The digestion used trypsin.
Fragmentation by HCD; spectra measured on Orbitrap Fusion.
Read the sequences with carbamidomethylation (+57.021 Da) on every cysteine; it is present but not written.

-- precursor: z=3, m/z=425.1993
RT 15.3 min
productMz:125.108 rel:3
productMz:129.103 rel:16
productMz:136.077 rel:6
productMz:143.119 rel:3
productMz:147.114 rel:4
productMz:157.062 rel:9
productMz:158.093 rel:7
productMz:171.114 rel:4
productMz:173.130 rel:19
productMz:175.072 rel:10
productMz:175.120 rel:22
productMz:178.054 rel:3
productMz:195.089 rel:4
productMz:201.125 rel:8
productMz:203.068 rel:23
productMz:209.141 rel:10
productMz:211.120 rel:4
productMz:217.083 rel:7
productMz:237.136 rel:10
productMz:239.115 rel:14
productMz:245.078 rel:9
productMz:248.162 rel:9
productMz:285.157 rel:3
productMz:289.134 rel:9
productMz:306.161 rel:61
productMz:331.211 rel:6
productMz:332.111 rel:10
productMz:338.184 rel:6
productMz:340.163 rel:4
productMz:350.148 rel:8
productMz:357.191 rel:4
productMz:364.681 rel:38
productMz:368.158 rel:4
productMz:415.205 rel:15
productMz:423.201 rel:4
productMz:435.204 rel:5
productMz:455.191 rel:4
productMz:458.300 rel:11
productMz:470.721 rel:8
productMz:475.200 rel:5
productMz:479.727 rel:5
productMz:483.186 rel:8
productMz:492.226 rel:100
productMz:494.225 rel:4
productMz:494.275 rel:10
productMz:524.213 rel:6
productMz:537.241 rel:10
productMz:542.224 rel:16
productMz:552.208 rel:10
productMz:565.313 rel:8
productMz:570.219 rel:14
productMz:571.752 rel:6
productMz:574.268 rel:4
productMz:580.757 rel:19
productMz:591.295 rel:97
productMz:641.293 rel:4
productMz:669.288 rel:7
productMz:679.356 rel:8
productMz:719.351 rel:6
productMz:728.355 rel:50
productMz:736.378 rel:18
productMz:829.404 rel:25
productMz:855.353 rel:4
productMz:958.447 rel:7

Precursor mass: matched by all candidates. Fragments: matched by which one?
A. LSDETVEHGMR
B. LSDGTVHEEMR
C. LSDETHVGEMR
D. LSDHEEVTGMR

Selected: C, LSDETHVGEMR.

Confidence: 99%
Interpreted peaks:
158.093: y(1)-NH3
173.130: a(2)
175.072: SD-CO internal
175.120: y(1)
201.125: b(2)
203.068: SD internal
209.141: HV-CO internal
211.120: TH-CO internal
217.083: DE-CO internal
237.136: HV internal
239.115: TH internal
245.078: DE internal
289.134: y(2)-NH3
306.161: y(2)
332.111: SDE internal
338.184: THV internal
350.148: ETH-H2O internal
364.681: y(6)^2
368.158: ETH internal
415.205: y(7)^2
423.201: HVGE internal
435.204: y(3)
470.721: y(8)-H2O^2
475.200: y(4)-NH3
479.727: y(8)^2
483.186: DETH internal
492.226: y(4)
537.241: y(9)^2
571.752: y(10)-H2O^2
574.268: y(5)-NH3
580.757: y(10)^2
591.295: y(5)
728.355: y(6)
829.404: y(7)
958.447: y(8)